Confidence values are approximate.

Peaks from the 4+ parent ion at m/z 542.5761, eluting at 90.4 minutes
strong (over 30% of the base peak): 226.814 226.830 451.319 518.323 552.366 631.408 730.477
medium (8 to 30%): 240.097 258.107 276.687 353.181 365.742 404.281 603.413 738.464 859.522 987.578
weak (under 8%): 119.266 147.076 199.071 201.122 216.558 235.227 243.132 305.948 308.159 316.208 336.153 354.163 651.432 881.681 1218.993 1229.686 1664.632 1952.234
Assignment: [+304.2071]-VNLVEQLESLSVTK[+304.2071]
Assignment confidence: 99%
Monoisotopic mass: 2166.2757 Da
Explained intensity: 64%
Cleavages seen: 10 of 13
Neutral mass: 2166.275 Da
Residues whose order the peaks leave open: L7-L10
Peaks accounted for: {"y1 +K[+304.2071]": 451.319, "y2 +T": 552.366, "y2²⁺": 276.687, "y3 +V": 651.432, "y4 +S": 738.464, "b1 +[+304.2071]-V": 404.281, "b2 +N": 518.323, "b3 +L": 631.408, "b4 +V": 730.477, "b5 +E": 859.522, "b6 +Q": 987.578, "a3": 603.413, "internal-SL": 201.122, "internal-EQ-H2O": 240.097, "internal-LE": 243.132, "internal-EQ": 258.107}

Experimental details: Digestion was done with trypsin. The experiment used Orbitrap Fusion Lumos as its mass spectrometer.